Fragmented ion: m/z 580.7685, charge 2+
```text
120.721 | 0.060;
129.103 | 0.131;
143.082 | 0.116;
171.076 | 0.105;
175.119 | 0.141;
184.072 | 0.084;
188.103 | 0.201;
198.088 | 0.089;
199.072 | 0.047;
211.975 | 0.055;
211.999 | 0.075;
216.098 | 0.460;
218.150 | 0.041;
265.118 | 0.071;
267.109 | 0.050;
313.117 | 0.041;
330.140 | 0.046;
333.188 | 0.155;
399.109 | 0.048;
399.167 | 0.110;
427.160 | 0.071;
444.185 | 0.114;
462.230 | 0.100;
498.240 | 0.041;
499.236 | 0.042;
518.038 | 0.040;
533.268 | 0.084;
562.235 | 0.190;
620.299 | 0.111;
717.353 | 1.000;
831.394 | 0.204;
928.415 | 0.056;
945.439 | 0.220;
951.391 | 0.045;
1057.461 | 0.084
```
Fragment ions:
175.12: y1
333.19: y3
462.23: y4
533.27: y5
620.30: y6
717.35: y7
831.39: y8
945.44: y9
216.10: b2
330.14: b3
444.19: b4
928.42: y9-NH3
198.09: b2-H2O
199.07: b2-NH3
313.12: b3-NH3
427.16: b4-NH3
188.10: a2
Peptide call: NTNNPSAEGTR
Estimated confidence: very strong, 99%
Modified residues: none
Elemental formula: C44H73N17O20
Mass error: +0.6 ppm
Protein match: Aspartokinase 3 (yclM, P94417)
Protein positions: 276-286
Species: Bacillus subtilis
Observed mass: 1159.522 Da
Order taken from the database: N1-T2, G9-T10

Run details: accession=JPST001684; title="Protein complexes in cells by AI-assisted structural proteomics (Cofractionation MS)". The sample derives from Bacillus subtilis subsp. subtilis str. 168. Experimental condition: strain: 168. enzyme=trypsin. Acquisition was done on Q Exactive.